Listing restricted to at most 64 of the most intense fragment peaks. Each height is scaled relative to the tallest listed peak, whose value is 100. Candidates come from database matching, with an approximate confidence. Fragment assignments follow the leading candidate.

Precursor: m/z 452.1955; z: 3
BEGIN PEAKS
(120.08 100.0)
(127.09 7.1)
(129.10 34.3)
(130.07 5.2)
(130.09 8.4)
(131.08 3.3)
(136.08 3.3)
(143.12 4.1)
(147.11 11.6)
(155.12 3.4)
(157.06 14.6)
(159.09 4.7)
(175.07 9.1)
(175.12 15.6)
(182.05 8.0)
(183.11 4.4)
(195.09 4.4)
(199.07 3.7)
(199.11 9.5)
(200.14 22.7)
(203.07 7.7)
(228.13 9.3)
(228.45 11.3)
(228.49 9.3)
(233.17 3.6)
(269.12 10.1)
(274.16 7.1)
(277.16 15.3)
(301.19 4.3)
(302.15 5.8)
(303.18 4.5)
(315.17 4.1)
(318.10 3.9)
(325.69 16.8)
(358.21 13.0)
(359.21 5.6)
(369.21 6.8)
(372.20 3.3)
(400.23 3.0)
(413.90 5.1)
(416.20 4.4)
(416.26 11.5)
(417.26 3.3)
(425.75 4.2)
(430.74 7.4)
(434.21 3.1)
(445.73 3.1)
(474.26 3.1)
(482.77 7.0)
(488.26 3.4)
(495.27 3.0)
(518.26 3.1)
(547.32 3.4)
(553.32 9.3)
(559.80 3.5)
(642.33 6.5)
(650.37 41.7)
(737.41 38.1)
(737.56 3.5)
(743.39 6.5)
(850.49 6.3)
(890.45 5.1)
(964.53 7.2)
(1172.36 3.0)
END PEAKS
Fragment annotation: 120.08 F immonium, 129.10 y1-18, 130.09 y1-17, 147.11 y1, 175.07 a2, 203.07 b2, 301.19 y3, 318.10 b3, 358.21 y4, 372.20 y7^2, 445.73 y8^2, 495.27 y5, 642.33 y6, 743.39 y7, 890.45 y8
Assignment: SDDM(ox)FTFHGPGK
Estimated confidence: confident
Mods: oxidation on M4 | Chemical formula: C59H83N15O20S | Theoretical neutral mass: 1353.5660 Da | Precursor mass error: -0.9 ppm | Share of listed intensity explained: 36% | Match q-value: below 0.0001 | From protein: E3 SUMO-protein ligase RanBP2 (RANBP2, P49792) | Location: 1128-1139 | Taxon: Homo sapiens | Residues whose order the peaks leave open: S1-D2, P10-G11

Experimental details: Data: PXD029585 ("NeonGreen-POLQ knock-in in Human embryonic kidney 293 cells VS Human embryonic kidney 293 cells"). Sample organism: Homo sapiens. Recorded for this sample: strain: HEK-293T; material: nuclear extract; extract: mNeonGreen-Trap immunoprecipitation. Digestion of the proteins employed trypsin. The fragmentation method was HCD, and the measurements were made on Orbitrap Exploris 480.